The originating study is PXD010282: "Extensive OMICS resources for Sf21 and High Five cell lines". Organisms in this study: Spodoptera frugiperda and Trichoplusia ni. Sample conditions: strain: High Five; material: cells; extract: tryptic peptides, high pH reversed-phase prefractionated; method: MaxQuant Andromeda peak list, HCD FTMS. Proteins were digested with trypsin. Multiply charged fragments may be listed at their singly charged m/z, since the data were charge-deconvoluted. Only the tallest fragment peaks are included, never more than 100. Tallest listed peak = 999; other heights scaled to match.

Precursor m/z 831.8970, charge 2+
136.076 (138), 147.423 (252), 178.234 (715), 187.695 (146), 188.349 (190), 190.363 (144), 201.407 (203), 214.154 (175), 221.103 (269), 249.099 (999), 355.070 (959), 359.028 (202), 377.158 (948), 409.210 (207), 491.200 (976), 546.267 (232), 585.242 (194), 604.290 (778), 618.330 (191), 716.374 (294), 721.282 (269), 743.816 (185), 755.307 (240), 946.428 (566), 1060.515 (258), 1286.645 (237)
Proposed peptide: [Gln->pyro-Glu]-QHQNLLDGVEHFDK
Chance of being right: 99%
PTMs: cyclisation to pyroglutamate on the N-terminus | Monoisotopic mass: 1661.7798 Da | Backbone bonds with an ion: 7 of 13 | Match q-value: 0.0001 | Measured neutral mass: 1661.779 Da
Peak assignments: 249.099 -> b2+, 491.200 -> b4+, 377.158 -> b3+, 604.290 -> b5+, 946.428 -> y8+, 221.103 -> a2+, 1286.645 -> y11+, 546.267 -> y4+, 409.210 -> y3+